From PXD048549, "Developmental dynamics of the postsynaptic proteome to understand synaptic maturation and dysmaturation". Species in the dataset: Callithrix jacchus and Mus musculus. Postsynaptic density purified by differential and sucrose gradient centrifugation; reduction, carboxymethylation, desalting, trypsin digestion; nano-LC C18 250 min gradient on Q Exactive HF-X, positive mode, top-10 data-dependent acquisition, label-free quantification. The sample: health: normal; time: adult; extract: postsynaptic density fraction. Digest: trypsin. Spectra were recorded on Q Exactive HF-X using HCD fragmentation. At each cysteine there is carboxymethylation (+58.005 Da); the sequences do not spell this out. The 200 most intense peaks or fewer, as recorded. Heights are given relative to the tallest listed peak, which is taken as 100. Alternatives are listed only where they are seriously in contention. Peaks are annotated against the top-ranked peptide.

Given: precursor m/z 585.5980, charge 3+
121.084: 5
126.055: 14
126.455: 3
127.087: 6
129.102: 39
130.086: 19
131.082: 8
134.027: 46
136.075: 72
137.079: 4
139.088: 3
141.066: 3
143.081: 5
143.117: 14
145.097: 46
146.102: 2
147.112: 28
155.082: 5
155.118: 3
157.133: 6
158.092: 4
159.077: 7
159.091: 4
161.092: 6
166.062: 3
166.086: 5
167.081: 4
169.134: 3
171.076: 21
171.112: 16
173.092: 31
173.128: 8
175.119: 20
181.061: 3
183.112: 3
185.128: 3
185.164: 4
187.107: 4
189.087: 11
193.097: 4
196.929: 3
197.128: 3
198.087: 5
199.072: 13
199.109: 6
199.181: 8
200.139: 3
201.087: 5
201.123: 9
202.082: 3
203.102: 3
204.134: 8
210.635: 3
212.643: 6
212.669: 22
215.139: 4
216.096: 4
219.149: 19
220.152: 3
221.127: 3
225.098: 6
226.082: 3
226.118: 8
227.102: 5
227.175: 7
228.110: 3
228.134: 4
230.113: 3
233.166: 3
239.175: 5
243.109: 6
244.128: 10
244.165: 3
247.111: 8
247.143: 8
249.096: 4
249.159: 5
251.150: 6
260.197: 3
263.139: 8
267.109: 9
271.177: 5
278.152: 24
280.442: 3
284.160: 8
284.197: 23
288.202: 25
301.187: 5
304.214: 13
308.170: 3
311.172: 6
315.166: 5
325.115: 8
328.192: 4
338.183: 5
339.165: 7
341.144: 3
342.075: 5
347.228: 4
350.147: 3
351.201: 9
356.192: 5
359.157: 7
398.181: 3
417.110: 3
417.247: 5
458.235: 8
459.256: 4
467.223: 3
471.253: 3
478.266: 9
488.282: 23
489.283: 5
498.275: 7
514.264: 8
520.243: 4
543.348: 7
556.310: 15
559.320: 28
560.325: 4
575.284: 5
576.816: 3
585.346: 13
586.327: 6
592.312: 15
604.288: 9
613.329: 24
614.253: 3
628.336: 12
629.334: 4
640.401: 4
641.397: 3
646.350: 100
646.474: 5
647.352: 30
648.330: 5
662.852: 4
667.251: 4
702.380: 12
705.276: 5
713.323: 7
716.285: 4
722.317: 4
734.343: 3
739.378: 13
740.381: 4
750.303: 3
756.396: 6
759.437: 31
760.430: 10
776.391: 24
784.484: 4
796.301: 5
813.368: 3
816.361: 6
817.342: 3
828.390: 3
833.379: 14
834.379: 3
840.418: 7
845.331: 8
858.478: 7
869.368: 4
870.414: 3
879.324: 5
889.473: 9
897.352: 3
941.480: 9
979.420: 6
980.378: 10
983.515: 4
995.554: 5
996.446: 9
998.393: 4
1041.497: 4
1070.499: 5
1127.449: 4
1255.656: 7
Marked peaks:
ion	m/z
y1-H2O	129.102
y1	147.112
y2	278.152
y1-NH3	130.086
y5	592.312
y6	739.378
b2-H2O	199.072
a2	189.087
y4	478.266
y8	941.480
y10(2+)	604.288
y7	840.418
b7-H2O	796.301
y9	1070.499
y5-NH3	575.284
b9-H2O	998.393
y6 iso1	740.381
b6-H2O	667.251
b4-H2O	417.110
b8-H2O	897.352
y14(2+)	813.368
Top hit: ESCGIHETTFNSIMK
Est. probability: 90%
PTMs: only the fixed ones
Calculated mass: 1753.7651 Da
Matched intensity: 15%
Cleavages seen: 10 of 14
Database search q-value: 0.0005
Cleavage: one end was not made by the enzyme